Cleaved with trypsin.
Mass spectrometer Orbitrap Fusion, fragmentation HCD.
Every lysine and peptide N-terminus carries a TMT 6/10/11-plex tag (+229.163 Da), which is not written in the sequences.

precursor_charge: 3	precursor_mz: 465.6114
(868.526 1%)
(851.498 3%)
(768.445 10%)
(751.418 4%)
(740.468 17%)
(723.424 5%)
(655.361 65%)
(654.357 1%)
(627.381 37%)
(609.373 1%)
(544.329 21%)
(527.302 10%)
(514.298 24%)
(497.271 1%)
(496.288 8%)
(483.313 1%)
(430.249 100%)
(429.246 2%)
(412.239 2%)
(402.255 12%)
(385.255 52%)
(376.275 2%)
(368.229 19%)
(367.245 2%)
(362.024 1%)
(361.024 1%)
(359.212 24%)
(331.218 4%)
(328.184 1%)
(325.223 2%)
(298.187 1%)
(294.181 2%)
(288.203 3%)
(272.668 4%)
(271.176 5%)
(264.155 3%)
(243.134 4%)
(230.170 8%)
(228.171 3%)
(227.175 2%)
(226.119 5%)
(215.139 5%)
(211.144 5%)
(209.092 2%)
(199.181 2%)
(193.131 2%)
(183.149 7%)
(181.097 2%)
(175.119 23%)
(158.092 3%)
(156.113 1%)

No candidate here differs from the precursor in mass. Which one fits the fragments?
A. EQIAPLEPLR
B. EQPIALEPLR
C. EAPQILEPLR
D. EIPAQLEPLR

C, EAPQILEPLR. Compare the matched b and y ions: 8 for A, 8 for B, 13 for C and 8 for D.

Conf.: 99%
Peak annotations:
158.092 y1-NH3
175.119 y1
183.149 internal PL-CO
193.131 y3++
199.181 internal IL-CO
211.144 internal PL
215.139 internal LE-CO
226.119 internal PQ
227.175 internal IL
230.170 intact tag
243.134 internal LE
271.176 y2-NH3
288.203 y2
331.218 a1
359.212 b1
367.245 y3-H2O
368.229 y3-NH3
385.255 y3
402.255 a2
412.239 b2-H2O
430.249 b2
496.288 y4-H2O
497.271 y4-NH3
514.298 y4
527.302 b3
609.373 y5-H2O
627.381 y5
655.361 b4
740.468 y6
751.418 b5-NH3
768.445 b5
851.498 y7-NH3
868.526 y7